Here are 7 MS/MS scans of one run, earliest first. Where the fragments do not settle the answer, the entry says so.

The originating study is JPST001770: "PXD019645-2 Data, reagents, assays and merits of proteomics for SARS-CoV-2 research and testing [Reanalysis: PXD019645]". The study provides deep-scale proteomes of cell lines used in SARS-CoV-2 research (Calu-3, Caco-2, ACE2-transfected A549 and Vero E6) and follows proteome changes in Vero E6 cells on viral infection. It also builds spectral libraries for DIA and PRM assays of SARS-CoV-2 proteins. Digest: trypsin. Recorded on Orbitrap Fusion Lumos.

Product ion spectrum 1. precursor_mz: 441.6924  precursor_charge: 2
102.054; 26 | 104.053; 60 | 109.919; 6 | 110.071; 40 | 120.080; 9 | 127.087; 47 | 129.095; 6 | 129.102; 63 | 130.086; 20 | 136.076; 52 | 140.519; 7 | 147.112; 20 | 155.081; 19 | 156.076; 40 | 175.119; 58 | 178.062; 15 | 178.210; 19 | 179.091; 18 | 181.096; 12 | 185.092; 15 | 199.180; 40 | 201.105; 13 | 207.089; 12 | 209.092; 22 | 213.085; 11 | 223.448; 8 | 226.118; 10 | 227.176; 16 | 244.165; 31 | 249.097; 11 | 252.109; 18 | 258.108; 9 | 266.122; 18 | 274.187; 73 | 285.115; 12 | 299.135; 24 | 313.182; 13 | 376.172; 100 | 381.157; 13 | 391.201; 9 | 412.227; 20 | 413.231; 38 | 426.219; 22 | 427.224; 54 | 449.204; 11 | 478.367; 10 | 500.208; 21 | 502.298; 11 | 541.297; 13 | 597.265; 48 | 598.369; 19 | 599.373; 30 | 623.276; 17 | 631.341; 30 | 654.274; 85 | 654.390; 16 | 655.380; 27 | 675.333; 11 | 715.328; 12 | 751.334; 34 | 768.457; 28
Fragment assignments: none
Shortlist: none found
Precursor neutral mass: 881.370 Da

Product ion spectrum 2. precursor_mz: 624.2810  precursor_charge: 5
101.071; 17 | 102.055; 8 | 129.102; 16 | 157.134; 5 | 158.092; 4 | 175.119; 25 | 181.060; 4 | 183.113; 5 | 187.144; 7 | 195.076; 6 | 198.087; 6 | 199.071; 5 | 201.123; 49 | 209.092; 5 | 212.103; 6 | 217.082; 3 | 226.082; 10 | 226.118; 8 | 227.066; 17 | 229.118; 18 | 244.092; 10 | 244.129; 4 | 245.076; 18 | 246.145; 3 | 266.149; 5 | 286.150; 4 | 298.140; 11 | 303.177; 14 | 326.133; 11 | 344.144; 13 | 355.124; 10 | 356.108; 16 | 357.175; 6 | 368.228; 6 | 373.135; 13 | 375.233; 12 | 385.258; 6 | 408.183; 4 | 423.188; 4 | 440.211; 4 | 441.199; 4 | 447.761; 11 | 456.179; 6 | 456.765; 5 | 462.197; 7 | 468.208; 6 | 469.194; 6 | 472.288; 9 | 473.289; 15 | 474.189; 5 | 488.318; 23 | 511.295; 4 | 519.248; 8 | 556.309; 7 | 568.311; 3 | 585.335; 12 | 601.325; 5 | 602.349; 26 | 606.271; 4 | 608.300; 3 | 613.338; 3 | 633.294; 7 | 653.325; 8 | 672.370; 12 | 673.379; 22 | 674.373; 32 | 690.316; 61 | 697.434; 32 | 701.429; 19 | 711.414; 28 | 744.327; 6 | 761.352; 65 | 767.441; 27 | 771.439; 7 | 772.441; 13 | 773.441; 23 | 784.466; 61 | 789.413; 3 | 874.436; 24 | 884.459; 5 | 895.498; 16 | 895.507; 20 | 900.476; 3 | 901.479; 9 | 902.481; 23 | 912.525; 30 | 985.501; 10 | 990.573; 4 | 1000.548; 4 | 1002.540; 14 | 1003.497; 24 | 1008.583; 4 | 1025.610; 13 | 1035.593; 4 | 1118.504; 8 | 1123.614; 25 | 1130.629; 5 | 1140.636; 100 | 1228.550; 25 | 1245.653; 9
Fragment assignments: none
Shortlist: unidentified
Precursor neutral mass: 3116.369 Da

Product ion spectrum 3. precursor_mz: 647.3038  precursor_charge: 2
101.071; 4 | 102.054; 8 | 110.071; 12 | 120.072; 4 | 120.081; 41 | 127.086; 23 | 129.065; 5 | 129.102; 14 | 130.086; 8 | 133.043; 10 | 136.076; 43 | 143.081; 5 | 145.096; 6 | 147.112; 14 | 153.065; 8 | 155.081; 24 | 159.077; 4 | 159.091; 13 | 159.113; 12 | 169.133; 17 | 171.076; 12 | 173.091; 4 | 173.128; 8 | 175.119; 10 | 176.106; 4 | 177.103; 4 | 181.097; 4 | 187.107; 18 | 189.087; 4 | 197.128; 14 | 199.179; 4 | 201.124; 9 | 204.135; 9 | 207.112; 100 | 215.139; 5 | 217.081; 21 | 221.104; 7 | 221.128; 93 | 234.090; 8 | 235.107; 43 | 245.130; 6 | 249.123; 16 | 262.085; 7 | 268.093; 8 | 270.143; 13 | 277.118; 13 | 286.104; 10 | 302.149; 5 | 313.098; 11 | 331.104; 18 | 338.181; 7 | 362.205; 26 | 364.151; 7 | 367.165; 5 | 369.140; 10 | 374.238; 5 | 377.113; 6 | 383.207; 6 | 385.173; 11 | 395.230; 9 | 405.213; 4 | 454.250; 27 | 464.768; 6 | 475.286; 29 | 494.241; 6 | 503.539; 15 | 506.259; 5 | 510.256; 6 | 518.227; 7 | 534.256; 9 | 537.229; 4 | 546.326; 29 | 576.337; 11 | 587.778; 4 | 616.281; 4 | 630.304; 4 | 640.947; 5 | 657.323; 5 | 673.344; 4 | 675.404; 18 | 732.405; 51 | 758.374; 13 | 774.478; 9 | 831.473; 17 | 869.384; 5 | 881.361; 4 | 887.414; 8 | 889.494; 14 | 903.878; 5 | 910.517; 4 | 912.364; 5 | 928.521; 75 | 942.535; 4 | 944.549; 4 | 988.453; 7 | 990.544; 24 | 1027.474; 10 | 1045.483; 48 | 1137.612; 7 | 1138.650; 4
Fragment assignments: none
Shortlist: no reliable match
Precursor neutral mass: 1292.593 Da

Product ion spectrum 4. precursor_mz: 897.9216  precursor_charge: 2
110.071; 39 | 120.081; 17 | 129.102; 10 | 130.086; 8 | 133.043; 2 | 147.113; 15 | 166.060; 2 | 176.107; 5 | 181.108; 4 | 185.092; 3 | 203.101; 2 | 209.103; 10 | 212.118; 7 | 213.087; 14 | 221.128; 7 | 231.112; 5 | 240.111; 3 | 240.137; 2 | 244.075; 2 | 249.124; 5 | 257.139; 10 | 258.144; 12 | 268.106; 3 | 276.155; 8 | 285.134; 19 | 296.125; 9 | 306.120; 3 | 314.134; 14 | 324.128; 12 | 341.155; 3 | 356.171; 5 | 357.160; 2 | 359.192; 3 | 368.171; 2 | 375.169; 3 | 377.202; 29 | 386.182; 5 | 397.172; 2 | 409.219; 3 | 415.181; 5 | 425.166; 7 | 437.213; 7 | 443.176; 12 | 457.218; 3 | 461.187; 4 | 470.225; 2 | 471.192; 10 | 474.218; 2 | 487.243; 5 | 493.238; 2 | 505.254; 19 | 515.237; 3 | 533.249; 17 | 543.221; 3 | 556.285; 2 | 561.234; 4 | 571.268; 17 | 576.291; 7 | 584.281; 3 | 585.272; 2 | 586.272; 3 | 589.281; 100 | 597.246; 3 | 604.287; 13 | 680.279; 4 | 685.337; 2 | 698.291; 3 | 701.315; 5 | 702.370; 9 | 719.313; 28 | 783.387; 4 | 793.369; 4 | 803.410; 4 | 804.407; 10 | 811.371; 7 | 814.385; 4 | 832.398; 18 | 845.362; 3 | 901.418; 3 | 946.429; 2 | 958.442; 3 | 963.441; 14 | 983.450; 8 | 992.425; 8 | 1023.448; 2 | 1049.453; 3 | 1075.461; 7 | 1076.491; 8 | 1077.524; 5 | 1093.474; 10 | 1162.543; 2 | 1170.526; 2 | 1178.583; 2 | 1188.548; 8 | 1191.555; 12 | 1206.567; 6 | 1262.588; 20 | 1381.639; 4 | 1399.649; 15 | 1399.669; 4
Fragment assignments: none
Shortlist: unidentified
Precursor neutral mass: 1793.829 Da

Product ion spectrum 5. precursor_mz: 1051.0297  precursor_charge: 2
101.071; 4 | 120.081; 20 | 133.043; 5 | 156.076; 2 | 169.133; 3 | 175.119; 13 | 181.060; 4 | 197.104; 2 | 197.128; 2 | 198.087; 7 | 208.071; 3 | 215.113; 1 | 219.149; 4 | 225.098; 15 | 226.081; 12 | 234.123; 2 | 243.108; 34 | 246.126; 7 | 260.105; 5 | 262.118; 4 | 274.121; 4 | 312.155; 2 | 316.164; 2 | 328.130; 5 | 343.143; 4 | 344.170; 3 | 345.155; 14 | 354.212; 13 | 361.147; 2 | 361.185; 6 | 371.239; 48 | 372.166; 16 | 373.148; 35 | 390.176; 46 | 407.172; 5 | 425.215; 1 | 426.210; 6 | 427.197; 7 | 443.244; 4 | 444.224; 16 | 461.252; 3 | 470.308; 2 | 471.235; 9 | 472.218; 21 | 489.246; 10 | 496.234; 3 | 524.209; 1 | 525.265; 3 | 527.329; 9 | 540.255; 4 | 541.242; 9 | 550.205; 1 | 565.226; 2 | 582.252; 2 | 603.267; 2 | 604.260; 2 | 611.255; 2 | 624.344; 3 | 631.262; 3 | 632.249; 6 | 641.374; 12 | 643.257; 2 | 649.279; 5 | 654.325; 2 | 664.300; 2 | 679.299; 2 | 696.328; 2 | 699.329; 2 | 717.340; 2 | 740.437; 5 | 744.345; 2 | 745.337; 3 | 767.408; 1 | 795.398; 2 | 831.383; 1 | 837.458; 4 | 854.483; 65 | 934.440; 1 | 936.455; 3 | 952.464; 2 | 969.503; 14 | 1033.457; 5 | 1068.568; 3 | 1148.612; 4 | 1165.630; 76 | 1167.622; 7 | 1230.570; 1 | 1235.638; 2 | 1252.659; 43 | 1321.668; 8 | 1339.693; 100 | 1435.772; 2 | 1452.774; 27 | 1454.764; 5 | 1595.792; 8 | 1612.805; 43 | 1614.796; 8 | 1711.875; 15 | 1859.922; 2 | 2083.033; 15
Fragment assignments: none
Shortlist: not identified
Precursor neutral mass: 2100.045 Da

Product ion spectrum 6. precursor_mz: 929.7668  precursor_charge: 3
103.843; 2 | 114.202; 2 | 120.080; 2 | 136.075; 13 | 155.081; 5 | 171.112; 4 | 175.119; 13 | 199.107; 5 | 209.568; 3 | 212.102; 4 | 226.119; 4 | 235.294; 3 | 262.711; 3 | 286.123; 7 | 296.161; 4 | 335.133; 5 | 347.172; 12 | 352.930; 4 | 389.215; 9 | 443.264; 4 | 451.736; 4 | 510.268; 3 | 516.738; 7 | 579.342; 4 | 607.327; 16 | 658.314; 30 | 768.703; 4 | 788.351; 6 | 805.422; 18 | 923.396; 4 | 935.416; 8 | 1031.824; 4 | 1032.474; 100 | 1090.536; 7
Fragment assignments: [(136.075, "Y immonium"), (155.081, "internal-GP"), (171.112, "a2"), (175.119, "y1"), (199.107, "b2"), (212.102, "internal-PGG"), (226.119, "internal-GPA"), (286.123, "internal-PMG"), (296.161, "b3"), (335.133, "internal-YNG"), (389.215, "y3"), (516.738, "y10²⁺"), (607.327, "internal-PPPAMI"), (658.314, "y6"), (805.422, "b8"), (935.416, "y9"), (1032.474, "y10"), (1090.536, "b11")]
Shortlist:
1. TPPPPAMIPMGPAYNGYPGGYPGDVDR (prob. 0.90)
Chemical formula: C126H183N31O37S2 | Precursor neutral mass: 2786.279 Da

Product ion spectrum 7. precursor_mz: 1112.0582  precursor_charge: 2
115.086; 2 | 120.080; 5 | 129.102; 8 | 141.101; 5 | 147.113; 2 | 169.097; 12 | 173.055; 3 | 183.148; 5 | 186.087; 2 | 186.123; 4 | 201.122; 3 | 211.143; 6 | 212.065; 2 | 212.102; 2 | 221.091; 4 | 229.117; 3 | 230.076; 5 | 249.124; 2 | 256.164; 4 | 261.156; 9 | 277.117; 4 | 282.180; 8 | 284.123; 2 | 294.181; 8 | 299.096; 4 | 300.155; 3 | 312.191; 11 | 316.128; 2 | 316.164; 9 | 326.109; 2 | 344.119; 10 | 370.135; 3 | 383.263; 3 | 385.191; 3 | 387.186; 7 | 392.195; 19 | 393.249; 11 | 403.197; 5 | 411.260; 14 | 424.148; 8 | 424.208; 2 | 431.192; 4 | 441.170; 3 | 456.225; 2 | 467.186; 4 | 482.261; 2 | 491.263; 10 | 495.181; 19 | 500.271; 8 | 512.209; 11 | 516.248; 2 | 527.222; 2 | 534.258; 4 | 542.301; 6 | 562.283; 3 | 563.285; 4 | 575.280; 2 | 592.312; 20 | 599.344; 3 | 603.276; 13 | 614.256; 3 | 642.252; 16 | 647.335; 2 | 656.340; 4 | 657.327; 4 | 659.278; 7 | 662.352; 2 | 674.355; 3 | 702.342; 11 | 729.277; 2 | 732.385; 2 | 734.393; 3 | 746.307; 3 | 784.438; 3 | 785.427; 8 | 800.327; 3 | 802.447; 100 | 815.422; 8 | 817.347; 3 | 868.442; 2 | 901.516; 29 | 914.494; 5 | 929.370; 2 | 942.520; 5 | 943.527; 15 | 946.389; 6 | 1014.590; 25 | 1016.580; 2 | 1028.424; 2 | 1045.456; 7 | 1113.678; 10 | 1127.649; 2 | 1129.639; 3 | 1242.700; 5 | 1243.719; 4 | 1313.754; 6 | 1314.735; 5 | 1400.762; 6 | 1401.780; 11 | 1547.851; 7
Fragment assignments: none
Shortlist: unidentified
Precursor neutral mass: 2222.102 Da